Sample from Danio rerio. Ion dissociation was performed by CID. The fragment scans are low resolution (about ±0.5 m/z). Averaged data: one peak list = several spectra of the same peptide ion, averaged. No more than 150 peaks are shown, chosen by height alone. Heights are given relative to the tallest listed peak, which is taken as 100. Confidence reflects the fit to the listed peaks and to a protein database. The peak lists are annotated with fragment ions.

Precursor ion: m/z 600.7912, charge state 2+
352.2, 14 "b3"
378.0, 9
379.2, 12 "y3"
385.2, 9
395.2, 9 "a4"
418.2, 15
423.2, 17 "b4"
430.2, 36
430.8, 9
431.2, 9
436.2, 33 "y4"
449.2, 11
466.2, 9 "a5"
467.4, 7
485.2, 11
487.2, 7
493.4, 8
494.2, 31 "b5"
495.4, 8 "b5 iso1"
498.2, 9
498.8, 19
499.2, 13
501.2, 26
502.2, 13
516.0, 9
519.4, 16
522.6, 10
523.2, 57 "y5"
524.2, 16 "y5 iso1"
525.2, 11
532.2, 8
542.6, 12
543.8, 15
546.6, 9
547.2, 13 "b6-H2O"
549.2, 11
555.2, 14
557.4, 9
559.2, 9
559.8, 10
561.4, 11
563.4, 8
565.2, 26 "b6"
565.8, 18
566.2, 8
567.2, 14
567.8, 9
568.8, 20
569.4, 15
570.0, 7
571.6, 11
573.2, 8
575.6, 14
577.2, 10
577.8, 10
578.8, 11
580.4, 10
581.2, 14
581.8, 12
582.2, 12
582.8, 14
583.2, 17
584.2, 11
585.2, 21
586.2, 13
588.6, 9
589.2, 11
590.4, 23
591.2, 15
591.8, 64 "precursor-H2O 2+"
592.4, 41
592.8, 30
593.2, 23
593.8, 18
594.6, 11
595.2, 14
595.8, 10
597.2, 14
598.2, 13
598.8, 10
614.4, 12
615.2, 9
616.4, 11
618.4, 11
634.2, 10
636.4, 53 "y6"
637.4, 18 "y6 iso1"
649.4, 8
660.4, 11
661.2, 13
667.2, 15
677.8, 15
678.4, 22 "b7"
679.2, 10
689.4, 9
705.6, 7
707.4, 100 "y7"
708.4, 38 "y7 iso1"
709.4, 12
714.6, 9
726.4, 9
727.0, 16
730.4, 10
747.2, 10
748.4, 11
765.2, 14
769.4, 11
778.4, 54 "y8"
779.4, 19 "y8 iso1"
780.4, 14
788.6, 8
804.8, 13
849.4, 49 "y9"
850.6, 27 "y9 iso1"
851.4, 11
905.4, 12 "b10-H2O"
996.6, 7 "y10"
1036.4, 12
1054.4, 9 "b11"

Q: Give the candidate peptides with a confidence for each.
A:
1. FGM(+15.99)AAALSGTMK [0.99]